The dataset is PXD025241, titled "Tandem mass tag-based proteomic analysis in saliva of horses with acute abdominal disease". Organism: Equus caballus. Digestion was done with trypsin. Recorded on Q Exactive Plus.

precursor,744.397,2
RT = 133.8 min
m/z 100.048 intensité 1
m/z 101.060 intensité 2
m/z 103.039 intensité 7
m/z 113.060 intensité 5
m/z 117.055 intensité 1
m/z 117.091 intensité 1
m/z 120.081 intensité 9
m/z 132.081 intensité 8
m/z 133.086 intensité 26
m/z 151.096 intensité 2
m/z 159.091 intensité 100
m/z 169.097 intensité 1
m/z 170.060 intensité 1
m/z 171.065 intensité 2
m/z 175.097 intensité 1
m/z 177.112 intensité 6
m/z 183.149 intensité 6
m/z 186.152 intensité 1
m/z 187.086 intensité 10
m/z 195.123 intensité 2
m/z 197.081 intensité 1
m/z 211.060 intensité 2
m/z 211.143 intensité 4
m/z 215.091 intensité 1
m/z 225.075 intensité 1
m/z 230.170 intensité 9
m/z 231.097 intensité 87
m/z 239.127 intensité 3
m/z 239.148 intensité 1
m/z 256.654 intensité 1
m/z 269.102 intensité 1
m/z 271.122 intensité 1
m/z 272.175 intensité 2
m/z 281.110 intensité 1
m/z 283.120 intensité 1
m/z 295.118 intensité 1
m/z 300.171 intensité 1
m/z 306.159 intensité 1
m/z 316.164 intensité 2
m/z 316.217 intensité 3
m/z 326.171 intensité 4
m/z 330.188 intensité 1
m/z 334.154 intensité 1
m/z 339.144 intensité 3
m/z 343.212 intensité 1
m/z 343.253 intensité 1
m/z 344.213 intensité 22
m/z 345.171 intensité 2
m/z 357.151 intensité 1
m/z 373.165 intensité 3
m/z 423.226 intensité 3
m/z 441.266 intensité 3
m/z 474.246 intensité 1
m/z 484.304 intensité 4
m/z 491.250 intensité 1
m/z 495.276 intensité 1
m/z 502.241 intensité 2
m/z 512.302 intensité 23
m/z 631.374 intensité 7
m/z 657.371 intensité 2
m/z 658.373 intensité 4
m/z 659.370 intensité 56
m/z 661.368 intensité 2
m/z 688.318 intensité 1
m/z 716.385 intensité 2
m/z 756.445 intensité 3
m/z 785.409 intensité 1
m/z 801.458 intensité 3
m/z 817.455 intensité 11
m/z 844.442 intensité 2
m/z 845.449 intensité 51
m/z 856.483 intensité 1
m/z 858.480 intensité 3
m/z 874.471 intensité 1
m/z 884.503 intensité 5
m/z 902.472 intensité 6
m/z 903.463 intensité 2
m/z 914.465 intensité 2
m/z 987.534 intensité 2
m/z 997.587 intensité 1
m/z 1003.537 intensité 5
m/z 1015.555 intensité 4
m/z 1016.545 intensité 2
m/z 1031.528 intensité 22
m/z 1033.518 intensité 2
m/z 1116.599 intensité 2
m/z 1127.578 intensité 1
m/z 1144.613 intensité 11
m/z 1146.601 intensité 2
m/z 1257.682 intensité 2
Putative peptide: [+229.1629]-NPAFWWLIPD, 0.99
Formula: C72[13C]4H103N14[15N]O16
Share of listed intensity explained: 74%
Backbone bonds with an ion: 8 of 9
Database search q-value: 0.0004
Source protein: Deoxyribonuclease-1 (DNASE1, Q4AEE3)
Position in protein: 211-220
Organism: Equus caballus
Fragment ions:
120.081 immonium F
159.091 immonium W
169.097 PA internal
183.149 IP-CO internal
211.143 IP internal
230.170 cleaved tag
231.097 y2
272.175 WL-CO internal
300.171 WL internal
306.159 FW-CO internal
316.164 PAF internal
316.217 a1
326.171 y3-H2O
334.154 FW internal
344.213 b1
345.171 WW-CO internal
373.165 WW internal
441.266 b2
484.304 a3
495.276 b3-NH3
502.241 PAFW internal
512.302 b3
631.374 a4
659.370 b4
688.318 PAFWW internal
817.455 a5
845.449 b5
1003.537 a6
1031.528 b6
1127.578 b7-NH3
1144.613 b7